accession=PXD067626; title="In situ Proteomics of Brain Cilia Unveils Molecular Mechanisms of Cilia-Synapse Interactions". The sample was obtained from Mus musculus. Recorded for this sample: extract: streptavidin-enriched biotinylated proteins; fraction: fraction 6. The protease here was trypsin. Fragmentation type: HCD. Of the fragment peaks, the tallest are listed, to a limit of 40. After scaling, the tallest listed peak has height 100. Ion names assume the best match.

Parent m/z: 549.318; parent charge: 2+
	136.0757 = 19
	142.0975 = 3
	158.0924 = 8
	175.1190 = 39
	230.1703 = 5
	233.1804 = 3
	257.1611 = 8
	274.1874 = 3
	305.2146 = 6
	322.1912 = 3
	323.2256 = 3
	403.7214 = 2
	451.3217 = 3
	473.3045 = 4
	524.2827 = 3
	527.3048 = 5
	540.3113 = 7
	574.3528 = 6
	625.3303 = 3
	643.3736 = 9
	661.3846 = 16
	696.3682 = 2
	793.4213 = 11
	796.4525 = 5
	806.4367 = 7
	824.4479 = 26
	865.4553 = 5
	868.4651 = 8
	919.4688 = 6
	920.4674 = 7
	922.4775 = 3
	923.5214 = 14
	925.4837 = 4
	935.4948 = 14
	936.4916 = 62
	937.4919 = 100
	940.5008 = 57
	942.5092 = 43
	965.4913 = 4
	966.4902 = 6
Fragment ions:
mz,ion
175.1190,y1 +R
274.1874,y2 +V
524.2827,y4 +SY
625.3303,y5 +T
696.3682,y6 +A
473.3045,b2 +[+304.2071]-PA
574.3528,b3 +T
661.3846,b4 +S
824.4479,b5 +Y
923.5214,b6 +V
158.0924,y1-NH3
257.1611,y2-NH3
643.3736,b4-H2O
806.4367,b5-H2O
796.4525,a5
540.3113,precursor-H2O^2
136.0757,Y immonium
305.2146,cleaved tag
Matches:
1. [+304.2071]-PATSYVR	confident, 99%
Mods: a TMTpro tag on the N-terminus | Chemical formula: C43[13C]7H81N11[15N]2O14 | Calculated mass: 1096.6201 Da | Source protein: Large ribosomal subunit protein eL28 (Rpl28, P41105) | Species: Mus musculus | Stretches of unproven order: none